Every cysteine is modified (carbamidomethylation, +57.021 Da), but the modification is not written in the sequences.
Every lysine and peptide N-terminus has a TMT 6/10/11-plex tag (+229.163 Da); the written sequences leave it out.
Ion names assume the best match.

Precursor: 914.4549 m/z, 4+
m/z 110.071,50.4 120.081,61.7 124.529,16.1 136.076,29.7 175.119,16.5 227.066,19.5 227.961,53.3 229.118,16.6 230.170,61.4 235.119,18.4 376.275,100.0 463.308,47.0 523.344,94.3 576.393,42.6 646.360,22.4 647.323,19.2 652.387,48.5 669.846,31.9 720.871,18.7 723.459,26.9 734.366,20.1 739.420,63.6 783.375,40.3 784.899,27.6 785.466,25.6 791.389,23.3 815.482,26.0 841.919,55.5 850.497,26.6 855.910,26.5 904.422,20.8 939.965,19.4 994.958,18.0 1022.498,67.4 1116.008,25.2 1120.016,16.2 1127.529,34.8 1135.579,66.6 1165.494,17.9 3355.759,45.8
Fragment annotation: [(376.275, "y1 +K"), (463.308, "y2 +S"), (576.393, "y3 +I"), (723.459, "y4 +F"), (850.497, "b5"), (669.846, "b11++"), (734.366, "b12++ +E"), (791.389, "b14++ +GG"), (855.910, "b15++ +E"), (994.958, "b17++ +DY"), (1116.008, "b20++ +GQG"), (904.422, "b16-H2O++"), (110.071, "imm H"), (120.081, "imm F"), (136.076, "imm Y"), (230.170, "intact tag")]
Likeliest peptide: IQEHIGTSGGEEGGEDYGQGLMELNTFISK
Posterior probability: 90%
Not ruled out: none
Elemental formula: C152[13C]8H250N38[15N]2O55S
Monoisotopic mass: 3653.7925 Da
Share of listed intensity explained: 42%
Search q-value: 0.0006
Protein match: Thioredoxin-like protein TXL (Txl, Q7KMR7)
Order not shown by the fragments: I1-I5, G6-E11, D16-Y17, G18-G20, L21-T26

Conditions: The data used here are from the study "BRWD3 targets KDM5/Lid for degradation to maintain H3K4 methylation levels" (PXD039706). Organism of origin: Drosophila melanogaster. Recorded for this sample: material: embryos; time: 18-24 h after egg laying; extract: anti-HA immunoprecipitation; mixed conditions: BRWD3-HA IP and Oregon-R control IP, 3 replicates each. The peptides result from digestion with trypsin. MS/MS on Orbitrap Fusion, fragmentation by HCD.